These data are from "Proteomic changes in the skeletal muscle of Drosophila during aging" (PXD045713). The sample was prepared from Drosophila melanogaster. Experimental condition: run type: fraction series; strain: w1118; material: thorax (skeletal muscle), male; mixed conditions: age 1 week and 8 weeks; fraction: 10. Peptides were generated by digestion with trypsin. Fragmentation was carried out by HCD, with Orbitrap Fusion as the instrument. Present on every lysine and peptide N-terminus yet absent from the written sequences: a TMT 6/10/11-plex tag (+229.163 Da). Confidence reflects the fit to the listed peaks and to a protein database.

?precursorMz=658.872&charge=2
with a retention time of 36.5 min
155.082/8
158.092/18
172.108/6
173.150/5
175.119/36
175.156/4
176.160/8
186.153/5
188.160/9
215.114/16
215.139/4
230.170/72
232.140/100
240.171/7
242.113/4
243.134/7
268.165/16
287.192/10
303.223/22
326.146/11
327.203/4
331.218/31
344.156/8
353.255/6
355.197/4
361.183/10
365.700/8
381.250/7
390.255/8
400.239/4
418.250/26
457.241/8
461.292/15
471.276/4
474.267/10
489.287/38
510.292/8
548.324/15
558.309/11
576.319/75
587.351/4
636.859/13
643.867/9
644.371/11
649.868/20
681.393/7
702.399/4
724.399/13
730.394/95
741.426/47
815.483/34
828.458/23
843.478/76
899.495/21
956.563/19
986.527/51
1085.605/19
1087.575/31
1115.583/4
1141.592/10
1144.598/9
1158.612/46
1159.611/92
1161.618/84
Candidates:
#1 TSASPGIIEGR, probability 0.99
PTMs: only the fixed ones
Theoretical neutral mass: 1315.7299 Da
Share of listed intensity explained: 73%
Bond coverage: 10 of 10
Marked peaks: 155.082 internal PG; 158.092 y1-NH3; 175.119 y1; 215.114 y2-NH3; 215.139 internal IE-CO; 230.170 intact tag; 232.140 y2; 242.113 internal SPG; 243.134 internal IE; 268.165 internal PGI; 303.223 a1; 331.218 b1; 344.156 y3-NH3; 355.197 internal SPGI; 361.183 y3; 381.250 internal PGII; 390.255 a2; 400.239 b2-H2O; 418.250 b2; 457.241 y4-NH3; 461.292 a3; 471.276 b3-H2O; 474.267 y4; 489.287 b3; 510.292 internal PGIIE; 548.324 a4; 558.309 b4-H2O; 576.319 b4; 587.351 y5; 644.371 y6; 649.868 precursor-H2O²⁺; 702.399 a6; 724.399 y7-NH3; 730.394 b6; 741.426 y7; 815.483 a7; 828.458 y8; 843.478 b7; 899.495 y9; 956.563 b8; 986.527 y10; 1085.605 b9